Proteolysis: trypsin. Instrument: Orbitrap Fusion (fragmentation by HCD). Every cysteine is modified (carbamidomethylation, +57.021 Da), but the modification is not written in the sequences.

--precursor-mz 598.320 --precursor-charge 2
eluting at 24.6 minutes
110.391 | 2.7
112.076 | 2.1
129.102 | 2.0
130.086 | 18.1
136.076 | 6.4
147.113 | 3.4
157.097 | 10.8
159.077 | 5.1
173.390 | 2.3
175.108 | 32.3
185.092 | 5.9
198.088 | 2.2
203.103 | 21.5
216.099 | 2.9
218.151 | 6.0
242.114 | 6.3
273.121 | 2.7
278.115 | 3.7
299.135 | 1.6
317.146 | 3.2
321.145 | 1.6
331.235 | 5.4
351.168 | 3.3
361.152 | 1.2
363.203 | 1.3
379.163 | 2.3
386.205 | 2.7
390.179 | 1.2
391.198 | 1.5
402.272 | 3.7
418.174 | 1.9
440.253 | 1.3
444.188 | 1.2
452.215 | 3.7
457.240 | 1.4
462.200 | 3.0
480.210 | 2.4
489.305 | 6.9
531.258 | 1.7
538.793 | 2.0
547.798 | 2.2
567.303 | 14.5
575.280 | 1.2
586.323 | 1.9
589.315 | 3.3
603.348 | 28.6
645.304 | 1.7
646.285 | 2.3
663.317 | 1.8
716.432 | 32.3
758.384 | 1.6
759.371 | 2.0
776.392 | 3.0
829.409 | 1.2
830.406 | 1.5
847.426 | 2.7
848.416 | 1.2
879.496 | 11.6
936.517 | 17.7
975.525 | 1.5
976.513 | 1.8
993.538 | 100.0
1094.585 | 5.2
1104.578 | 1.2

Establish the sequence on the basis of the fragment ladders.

The 2+ precursor ion, m/z 598.320, has neutral mass 1194.625 Da.

y ions, from the C-terminus, starting at water plus a proton (19.018):
y1 147.113: +128.095 = K
y2 218.151: +71.038 = A
y3 331.235: +113.084 = L/I
y4 402.272: +71.037 = A
y5 489.305: +87.033 = S
y6 603.348: +114.043 = N
y7 716.432: +113.084 = L/I
y8 879.496: +163.064 = Y
y9 936.517: +57.021 = G
y10 993.538: +57.021 = G
y11 1094.585: +101.047 = T
Gap between the last y ion and the whole peptide (MH+): 101.05 = T

The b series goes from the N-terminus, and its starting value is a proton (1.007):
b2 203.103: +202.096 = a gap that may be A + M, or T + T (this step gives no order)
b 317.146: +114.043 = maybe N, or G + G
b 480.210: +163.064 = Y

Matched to TTGGYINSALAK, 1194.624 Da calc. Telling L from I takes more than these masses.

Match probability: 99%
Marked peaks:
147.113: y1
218.151: y2
331.235: y3
402.272: y4
489.305: y5
603.348: y6
716.432: y7
879.496: y8
440.253: y8^2+
936.517: y9
993.538: y10
1094.585: y11
547.798: y11^2+
203.103: b2
317.146: b4
480.210: b5
129.102: y1-H2O
130.086: y1-NH3
586.323: y6-NH3
975.525: y10-H2O
976.513: y10-NH3
538.793: y11-H2O^2+
185.092: b2-H2O
242.114: b3-H2O
299.135: b4-H2O
462.200: b5-H2O
575.280: b6-H2O
175.108: a2
452.215: a5
589.315: prec-H2O^2+
159.077: int TG
198.088: int TGG-H2O
216.099: int TGG
273.121: int NSA
278.115: int GGY
379.163: int TGGY
386.205: int INSA
391.198: int YIN
136.076: imm(Y)